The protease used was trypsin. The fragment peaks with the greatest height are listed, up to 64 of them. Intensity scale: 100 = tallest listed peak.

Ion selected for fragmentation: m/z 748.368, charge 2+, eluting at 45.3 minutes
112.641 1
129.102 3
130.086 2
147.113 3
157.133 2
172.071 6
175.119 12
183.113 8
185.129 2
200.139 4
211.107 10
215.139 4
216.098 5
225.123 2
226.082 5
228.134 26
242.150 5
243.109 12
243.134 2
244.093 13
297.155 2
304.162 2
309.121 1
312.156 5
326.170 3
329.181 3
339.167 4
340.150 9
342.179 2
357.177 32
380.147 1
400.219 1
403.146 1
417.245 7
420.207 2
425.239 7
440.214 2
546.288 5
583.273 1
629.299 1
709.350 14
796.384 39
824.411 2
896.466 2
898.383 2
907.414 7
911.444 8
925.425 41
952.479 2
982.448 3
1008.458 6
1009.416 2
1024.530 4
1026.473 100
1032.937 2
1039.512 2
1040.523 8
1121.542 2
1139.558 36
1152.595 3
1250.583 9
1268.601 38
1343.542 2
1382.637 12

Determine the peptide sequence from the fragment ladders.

Precursor neutral mass is 1494.721 Da (m/z 748.368, charge state 2+).

y-ion ladder, read starting at the C-terminus, from H2O plus a proton (19.018):
y1 175.119: +156.101 = R
y2 304.162: +129.043 = E
y3 417.245: +113.083 = L/I
y4 546.288: +129.043 = E
y5 709.350: +163.062 = Y
y6 796.384: +87.034 = S
y7 925.425: +129.041 = E
y8 1026.473: +101.048 = T
y9 1139.558: +113.085 = L/I
y10 1268.601: +129.043 = E
y11 1382.637: +114.036 = N
Last y ion to MH+: 113.09 = L/I

b ions: N-terminus first, starting mass one proton (1.007):
b2 228.134: +227.127 = a gap, perhaps A + R, or L/I + N, or Q + V
b3 357.177: +129.043 = E

The spectrum matches INELTESYELER, whose calculated mass is 1494.720 Da. The mass differences alone cannot distinguish L from I.

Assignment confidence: confident, 99%
Peak annotations:
y1 175.119
a2 200.139
b2-NH3 211.107
int(LT) 215.139
int(NE-CO) 216.098
int(EL-H2O) 225.123
int(NE-H2O) 226.082
b2 228.134
int(EL) 243.134
int(NE) 244.093
y2 304.162
a3 329.181
b3-H2O 339.167
b3-NH3 340.150
b3 357.177
int(ESY) 380.147
y3-NH3 400.219
y3 417.245
y4 546.288
y5 709.350
y6 796.384
y7-H2O 907.414
y7 925.425
y8-H2O 1008.458
y8 1026.473
y9-H2O 1121.542
y9 1139.558
y10-H2O 1250.583
y10 1268.601
y11 1382.637